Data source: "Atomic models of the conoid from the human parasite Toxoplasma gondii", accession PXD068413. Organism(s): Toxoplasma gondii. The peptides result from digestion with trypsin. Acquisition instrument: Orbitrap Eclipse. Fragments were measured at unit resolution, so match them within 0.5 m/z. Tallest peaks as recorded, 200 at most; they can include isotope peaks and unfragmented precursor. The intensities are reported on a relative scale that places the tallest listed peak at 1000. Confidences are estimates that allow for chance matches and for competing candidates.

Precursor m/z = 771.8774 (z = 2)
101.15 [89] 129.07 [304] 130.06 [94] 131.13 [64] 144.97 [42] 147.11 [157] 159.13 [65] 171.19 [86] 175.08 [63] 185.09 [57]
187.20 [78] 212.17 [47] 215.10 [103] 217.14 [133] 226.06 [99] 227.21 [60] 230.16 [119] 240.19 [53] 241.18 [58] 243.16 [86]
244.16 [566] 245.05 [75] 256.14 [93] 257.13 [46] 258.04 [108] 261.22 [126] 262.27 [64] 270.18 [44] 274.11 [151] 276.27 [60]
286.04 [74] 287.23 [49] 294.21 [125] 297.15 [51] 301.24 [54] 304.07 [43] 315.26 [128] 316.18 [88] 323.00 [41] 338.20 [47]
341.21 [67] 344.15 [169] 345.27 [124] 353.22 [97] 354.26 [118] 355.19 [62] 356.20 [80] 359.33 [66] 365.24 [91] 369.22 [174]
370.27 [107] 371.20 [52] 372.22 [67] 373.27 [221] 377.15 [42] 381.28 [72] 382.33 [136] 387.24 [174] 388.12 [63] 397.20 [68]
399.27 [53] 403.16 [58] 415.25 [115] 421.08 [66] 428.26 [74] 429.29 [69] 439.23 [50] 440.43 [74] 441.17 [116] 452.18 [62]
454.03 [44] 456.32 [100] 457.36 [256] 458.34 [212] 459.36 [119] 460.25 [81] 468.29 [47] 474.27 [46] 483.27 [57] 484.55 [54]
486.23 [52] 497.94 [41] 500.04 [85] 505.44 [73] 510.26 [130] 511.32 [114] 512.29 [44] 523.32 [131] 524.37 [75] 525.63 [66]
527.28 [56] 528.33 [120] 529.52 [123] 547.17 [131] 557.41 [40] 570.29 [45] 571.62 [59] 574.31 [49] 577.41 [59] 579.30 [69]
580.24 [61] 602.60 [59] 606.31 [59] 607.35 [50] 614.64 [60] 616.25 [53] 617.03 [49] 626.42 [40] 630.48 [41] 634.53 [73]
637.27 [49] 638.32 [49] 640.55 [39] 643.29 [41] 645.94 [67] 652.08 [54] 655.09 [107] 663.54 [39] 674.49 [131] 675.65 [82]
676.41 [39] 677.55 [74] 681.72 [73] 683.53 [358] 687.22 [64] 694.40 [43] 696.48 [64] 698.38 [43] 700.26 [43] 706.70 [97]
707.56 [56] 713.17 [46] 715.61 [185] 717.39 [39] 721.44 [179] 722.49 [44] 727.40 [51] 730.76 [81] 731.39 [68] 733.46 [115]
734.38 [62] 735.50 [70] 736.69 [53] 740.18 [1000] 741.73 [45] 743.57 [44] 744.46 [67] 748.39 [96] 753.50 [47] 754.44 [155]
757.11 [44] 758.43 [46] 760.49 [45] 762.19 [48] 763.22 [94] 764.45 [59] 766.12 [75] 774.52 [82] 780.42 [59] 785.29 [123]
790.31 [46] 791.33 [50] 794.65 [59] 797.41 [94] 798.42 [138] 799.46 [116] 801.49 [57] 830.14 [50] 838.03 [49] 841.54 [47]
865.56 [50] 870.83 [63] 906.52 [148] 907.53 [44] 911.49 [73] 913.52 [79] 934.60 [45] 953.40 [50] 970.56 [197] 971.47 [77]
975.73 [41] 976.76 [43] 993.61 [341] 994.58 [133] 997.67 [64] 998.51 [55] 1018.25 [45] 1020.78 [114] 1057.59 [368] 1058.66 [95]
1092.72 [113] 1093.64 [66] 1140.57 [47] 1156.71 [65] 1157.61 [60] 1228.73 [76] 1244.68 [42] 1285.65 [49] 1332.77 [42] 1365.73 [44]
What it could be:
1. IGSEVSGKFDASAM[Oxidation]K - firm
PTMs: oxidation on M14; Monoisotopic mass: 1541.7396 Da; Error: +0.4 ppm; Bonds covered: 13 of 14; Neutral mass: 1541.740 Da; Stretches of unproven order: F9-D10
Assigned peaks: 1057.59 y10 | 129.07 y1-H2O | 457.36 y8(2+) | 970.56 y9 | 715.61 y14(2+) | 387.24 b4 | 369.22 b4-H2O | 147.11 y1 | 523.32 y5 | 294.21 y2 | 785.29 y7 | 529.52 y10(2+) | 230.16 a3 | 1058.66 y10+i | 763.22 precursor-H2O(2+) | 365.24 y3 | 171.19 b2 | 913.52 y8 | 971.47 y9+i | 1156.71 y11 | 388.12 b4+i | 452.18 y4 | 1157.61 y11+i | 240.19 b3-H2O | 486.23 b5 | 1285.65 y12 | 468.29 b5-H2O | 758.43 b8